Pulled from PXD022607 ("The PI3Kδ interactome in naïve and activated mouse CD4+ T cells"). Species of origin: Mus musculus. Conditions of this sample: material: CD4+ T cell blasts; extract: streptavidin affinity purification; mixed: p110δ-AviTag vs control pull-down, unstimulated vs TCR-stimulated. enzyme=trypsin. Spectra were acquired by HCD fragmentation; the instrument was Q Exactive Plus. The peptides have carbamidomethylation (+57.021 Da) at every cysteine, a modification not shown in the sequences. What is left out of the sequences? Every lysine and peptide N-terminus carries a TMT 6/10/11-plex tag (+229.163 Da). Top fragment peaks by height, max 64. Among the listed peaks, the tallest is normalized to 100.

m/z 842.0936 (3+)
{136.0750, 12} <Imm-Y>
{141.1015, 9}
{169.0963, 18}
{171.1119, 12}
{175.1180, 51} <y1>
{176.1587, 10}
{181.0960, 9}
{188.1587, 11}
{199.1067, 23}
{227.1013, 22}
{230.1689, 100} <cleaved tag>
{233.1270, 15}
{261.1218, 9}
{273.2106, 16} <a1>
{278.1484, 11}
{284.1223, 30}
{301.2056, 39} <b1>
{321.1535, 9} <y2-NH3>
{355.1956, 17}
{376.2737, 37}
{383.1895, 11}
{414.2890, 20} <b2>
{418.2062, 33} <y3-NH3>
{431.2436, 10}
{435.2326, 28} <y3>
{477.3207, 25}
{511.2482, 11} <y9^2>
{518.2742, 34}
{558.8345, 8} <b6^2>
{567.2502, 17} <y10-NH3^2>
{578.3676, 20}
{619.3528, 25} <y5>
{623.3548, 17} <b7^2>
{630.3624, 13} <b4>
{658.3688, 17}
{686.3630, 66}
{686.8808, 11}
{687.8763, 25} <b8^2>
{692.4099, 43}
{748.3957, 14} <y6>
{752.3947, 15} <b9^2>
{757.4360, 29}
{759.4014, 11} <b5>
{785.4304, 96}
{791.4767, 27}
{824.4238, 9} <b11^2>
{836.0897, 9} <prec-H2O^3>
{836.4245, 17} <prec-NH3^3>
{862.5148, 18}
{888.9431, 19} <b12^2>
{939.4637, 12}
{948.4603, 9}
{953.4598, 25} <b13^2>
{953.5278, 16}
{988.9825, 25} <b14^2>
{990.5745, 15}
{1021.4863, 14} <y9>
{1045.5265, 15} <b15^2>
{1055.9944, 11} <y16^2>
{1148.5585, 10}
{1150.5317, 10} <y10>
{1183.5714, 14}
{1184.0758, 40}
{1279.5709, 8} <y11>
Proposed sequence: ALSEEKEEESGEEALPYR
Reliability: 0.99
Modifications: only the fixed ones | Calculated monoisotopic mass: 2523.2746 Da | Matched intensity: 45% | Backbone bonds with an ion: 14 of 17 | Order taken from the database: S3-E4, S10-G11, P16-Y17